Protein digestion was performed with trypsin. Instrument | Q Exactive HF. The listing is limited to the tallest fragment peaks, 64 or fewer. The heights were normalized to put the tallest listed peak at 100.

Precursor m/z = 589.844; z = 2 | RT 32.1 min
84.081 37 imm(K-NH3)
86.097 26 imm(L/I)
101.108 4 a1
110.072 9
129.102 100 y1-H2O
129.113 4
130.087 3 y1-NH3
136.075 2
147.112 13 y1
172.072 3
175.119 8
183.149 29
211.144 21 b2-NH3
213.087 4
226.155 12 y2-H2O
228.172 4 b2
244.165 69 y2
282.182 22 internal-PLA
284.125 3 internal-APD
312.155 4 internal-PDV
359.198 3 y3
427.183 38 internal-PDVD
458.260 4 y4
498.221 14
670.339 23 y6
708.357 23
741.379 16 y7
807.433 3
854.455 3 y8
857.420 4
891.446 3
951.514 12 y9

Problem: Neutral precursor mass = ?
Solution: Computed: 1177.673 Da. Method: (m/z − 1.00728) × 2.

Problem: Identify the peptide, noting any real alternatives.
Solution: KVPLAPDVDPK (very strong, 99%)

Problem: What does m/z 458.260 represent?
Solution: It is y4 at m/z 458.260: the last 4 residues (VDPK), charge 1+.